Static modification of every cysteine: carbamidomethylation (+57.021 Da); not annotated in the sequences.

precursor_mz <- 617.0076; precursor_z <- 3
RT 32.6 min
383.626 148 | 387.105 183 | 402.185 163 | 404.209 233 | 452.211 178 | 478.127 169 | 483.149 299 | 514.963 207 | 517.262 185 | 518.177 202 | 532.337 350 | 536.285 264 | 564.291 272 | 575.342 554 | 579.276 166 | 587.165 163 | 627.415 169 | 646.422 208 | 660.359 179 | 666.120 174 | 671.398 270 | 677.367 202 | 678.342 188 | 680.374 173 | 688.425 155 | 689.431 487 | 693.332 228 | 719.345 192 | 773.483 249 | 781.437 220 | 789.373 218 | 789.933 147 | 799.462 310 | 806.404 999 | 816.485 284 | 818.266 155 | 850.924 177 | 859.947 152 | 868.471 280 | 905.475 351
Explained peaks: 575.342 [y5+], 688.425 [y6+], 816.485 [y7+], 868.471 [y15++], 564.291 [b5+], 677.367 [b6+], 806.404 [b7+], 905.475 [b8+], 517.262 [b9++], 671.398 [y6-NH3+], 799.462 [y7-NH3+], 859.947 [y15-NH3++], 789.373 [b7-NH3+], 536.285 [a5+]
Candidates, best first:
#1 LNQAHLEVQQLK(carb)ASVK (about even)
#2 LNQAHIEVQQLK(carb)ASVK (about even)
Precursor neutral mass: 1848.001 Da

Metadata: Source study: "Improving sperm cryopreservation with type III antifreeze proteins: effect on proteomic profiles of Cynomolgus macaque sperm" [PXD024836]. Sample details: organism: Macaca fascicularis; material: sperm. Cleaved with trypsin. Data were collected on timsTOF Pro.